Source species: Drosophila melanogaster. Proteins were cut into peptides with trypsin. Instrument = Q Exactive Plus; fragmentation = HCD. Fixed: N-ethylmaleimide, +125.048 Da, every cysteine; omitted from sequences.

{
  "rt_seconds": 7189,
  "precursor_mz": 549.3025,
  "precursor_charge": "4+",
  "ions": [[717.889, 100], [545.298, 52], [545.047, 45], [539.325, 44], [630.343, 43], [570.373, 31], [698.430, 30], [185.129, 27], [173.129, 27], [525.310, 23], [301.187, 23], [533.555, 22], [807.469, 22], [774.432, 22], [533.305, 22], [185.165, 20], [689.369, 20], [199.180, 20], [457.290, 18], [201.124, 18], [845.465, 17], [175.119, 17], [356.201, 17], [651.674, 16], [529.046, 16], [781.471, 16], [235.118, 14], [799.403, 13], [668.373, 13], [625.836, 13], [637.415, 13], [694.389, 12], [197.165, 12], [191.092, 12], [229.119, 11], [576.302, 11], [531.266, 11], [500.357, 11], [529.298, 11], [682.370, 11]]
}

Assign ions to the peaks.
301.187 [y3 +PGK], 457.290 [y4 +R], 570.373 [y5 +L], 698.430 [y6 +Q], 845.465 [y7 +M[+15.9949]], 630.343 [y11²⁺], 694.389 [y12²⁺ +K], 651.674 [y17³⁺], 689.369 [y18³⁺ +L], 576.302 [b10²⁺], 625.836 [b11²⁺ +V], 781.471 [y7-CH4SO], 533.305 [parent-CH4SO⁴⁺], 545.047 [parent-NH3⁴⁺], 533.555 [parent-CH4SO⁴⁺ M+1], 545.298 [parent-NH3⁴⁺ M+1]

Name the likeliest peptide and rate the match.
{"KLDFTTTKDTVVM[+15.9949]QLRPGK": "confident, 99%"}

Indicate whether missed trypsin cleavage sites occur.
After K1 and K8; 2 in total.

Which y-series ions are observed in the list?
y3, y4, y5, y6, y7, y11, y12, y17 and y18.

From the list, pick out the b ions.
b10 and b11.

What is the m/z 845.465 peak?
m/z 845.465: y7, the last 7 residues (MQLRPGK), charge 1+.